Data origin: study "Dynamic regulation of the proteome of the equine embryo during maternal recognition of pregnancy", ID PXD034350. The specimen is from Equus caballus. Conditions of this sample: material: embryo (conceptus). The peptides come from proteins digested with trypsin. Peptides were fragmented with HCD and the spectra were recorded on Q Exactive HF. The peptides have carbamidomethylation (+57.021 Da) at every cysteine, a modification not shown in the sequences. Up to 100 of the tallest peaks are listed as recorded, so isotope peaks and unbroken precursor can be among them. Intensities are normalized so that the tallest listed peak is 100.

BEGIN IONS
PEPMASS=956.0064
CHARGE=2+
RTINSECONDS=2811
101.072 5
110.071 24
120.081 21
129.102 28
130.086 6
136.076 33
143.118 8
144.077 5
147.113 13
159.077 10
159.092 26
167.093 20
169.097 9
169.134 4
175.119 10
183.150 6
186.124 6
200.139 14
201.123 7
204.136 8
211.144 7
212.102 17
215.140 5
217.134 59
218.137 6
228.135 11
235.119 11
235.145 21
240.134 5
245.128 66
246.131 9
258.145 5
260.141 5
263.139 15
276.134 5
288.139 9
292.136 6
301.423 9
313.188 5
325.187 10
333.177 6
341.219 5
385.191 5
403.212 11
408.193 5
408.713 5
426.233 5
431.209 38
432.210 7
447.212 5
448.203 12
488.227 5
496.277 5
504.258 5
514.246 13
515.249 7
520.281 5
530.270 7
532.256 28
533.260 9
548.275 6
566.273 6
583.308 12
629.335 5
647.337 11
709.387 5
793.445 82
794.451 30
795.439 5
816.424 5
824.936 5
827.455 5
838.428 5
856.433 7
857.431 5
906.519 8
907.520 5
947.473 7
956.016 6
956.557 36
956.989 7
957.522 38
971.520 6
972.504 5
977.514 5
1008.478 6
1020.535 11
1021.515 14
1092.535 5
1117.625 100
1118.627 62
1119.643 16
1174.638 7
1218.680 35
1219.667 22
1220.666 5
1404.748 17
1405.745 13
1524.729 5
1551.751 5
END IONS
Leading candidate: VYPFWTPNIPLSSYVK [0.99]
Mods: none
Molecular formula: C95H135N19O23
Calculated monoisotopic mass: 1909.9978 Da
Precursor mass error: +0.2 ppm
Intensity explained: 58%
From protein: Tetratricopeptide repeat protein 38 (TTC38, A0A9L0TIW2)
Residues: 168-183
Species: Equus caballus
Neutral mass: 1909.998 Da
Order not fixed by the main ion series: V1-Y2, P3-F4, P7-N8, P10-L11, S13-V15
Fragment annotation: 120.081 imm F, 129.102 y1-H2O, 130.086 y1-NH3, 136.076 imm Y, 147.113 y1, 159.092 imm W, 183.150 int IP-CO, 200.139 int NI-CO, 201.123 int LS, 211.144 int IP, 212.102 int PN, 228.135 int NI, 235.145 a2, 245.128 b2-H2O, 246.131 b2-H2O 13C, 263.139 b2, 325.187 int PNI, 408.193 int YPF, 426.233 int TPNI, 431.209 int PFW, 432.210 int PFW 13C, 496.277 y4, 532.256 int PFWT, 533.260 int PFWT 13C, 548.275 int PLSSY, 566.273 y5-NH3, 583.308 y5, 647.337 int PLSSYV, 793.445 y7, 794.451 y7 13C, 816.424 y14-NH3^2+, 824.936 y14^2+, 906.519 y8, 907.520 y8 13C, 1117.625 y10, 1118.627 y10 13C, 1218.680 y11, 1404.748 y12, 1405.745 y12 13C